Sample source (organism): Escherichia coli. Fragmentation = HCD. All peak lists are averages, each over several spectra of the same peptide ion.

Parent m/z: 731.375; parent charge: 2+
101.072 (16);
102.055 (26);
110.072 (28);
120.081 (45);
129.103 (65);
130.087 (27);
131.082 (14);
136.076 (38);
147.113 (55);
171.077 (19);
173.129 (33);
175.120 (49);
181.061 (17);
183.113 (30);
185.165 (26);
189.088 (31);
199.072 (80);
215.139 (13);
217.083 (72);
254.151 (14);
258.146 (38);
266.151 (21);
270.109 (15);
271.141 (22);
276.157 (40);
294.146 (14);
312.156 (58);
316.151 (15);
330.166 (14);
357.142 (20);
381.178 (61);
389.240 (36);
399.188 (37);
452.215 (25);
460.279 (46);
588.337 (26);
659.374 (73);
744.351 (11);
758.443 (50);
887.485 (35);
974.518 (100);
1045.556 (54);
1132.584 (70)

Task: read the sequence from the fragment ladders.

The precursor sits at m/z 731.375 with charge 2+, so the neutral mass is 1460.735 Da.

Here is the y series, read from the C-terminus and starting from water plus a proton (19.018):
y1 147.113: +128.095 = K
y2 276.157: +129.044 = E
y3 389.240: +113.083 = L/I
y4 460.279: +71.039 = A
y5 588.337: +128.058 = Q
y6 659.374: +71.037 = A
y7 758.443: +99.069 = V
y8 887.485: +129.042 = E
y9 974.518: +87.033 = S
y10 1045.556: +71.038 = A
y11 1132.584: +87.028 = S
Last y -> MH+ (whole peptide): 329.16 = residues not identified by this step

b ions: N-terminus first, starting mass one proton (1.007):
b2 217.083: +216.076 = a gap that may be C + L/I, or D + T, or E + S (this step gives no order)
b3 330.166: +113.083 = L/I

That gives [216.076]LSASEVAQALEK; these steps do not settle the rest. L is written for L/I.

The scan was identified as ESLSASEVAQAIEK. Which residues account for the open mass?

ES weighs 216.075, for the gap of 216.076.
The peptide's calculated mass is 1460.736 Da.

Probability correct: 99%
Assignments:
- 101.072: imm(Q)
- 102.055: a1
- 129.103: y1-H2O
- 130.087: y1-NH3
- 147.113: y1
- 189.088: a2
- 199.072: b2-H2O
- 217.083: b2
- 258.146: y2-H2O
- 271.141: internal-AQA
- 276.157: y2
- 312.156: b3-H2O
- 316.151: internal-SEV
- 330.166: b3
- 389.240: y3
- 399.188: b4-H2O
- 460.279: y4
- 588.337: y5
- 659.374: y6
- 758.443: y7
- 887.485: y8
- 974.518: y9
- 1045.556: y10
- 1132.584: y11